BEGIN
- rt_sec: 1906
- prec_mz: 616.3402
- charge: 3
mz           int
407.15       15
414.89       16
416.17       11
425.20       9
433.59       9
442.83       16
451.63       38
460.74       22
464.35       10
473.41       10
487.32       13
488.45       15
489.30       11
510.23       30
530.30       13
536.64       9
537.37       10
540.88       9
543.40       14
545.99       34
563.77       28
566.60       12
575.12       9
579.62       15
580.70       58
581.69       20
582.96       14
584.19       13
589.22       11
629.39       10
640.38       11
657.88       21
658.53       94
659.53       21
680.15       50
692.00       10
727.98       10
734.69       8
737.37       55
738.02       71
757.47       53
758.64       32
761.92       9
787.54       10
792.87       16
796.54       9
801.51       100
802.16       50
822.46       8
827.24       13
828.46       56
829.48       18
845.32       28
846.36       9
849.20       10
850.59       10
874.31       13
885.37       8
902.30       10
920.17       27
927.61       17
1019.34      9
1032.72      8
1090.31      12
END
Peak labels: 801.51 [y16++], 658.53 [y6], 828.46 [y8], 737.37 [y15++], 757.47 [y7], 680.15 [y14++], 545.99 [b11++], 510.23 [b10++], 460.74 [b9++], 659.53 [y6 iso1], 829.48 [y8 iso1], 927.61 [y9], 543.40 [y11++], 640.38 [y6-H2O], 464.35 [y9++], 629.39 [y13++], 425.20 [b8++], 822.46 [b16++]
Candidate: (+57.02)-TSKDTTASAVAVGLRQGK
Match confidence: moderate, 80%
Neutral mass: 1845.999 Da

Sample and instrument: The sample was taken from Mus musculus. Sample details: material: heart ventricle lysate. The peptides result from digestion with trypsin. MS instrument: LTQ Orbitrap Discovery | fragmentation: CID. MS2 resolution: low (0.5 m/z tolerance).